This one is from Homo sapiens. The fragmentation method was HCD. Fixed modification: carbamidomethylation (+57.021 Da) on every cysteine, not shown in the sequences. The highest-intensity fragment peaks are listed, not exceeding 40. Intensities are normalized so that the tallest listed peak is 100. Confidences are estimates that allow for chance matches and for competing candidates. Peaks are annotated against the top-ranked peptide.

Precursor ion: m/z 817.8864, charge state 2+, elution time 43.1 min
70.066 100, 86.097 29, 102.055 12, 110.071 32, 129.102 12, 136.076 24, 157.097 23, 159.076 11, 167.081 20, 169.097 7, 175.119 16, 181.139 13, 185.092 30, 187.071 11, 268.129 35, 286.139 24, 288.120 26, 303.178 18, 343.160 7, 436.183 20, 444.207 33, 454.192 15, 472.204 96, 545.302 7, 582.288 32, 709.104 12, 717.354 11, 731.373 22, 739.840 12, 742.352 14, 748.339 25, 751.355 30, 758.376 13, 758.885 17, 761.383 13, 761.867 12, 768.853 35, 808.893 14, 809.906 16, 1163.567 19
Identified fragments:
70.066 → Imm-P
472.204 → b5
268.129 → b3-H2O
444.207 → a5
582.288 → y10²⁺
185.092 → b2
86.097 → Imm-L/I
288.120 → internal TGE
136.076 → Imm-Y
286.139 → b3
157.097 → a2
731.373 → y6
167.081 → b2-H2O
1163.567 → y10
303.178 → y2
175.119 → y1
454.192 → b5-H2O
102.055 → Imm-E
159.076 → internal TG
187.071 → internal GE
545.302 → y4
169.097 → internal PA
343.160 → b4
Match: PSTGEPATYGELQ[+0.9840]QR
How sure: fairly high, 85%
Next best: PSTGEPATYGELQQ[+0.9840]R [very low, 10%]
The site of the modification is ambiguous.
Modified residues: deamidation on Q13; Matched intensity: 67%; Bond coverage: 8 of 14; Taxon: Homo sapiens; Stretches of unproven order: P1-S2, P6-Y9, G10-E11, L12-Q13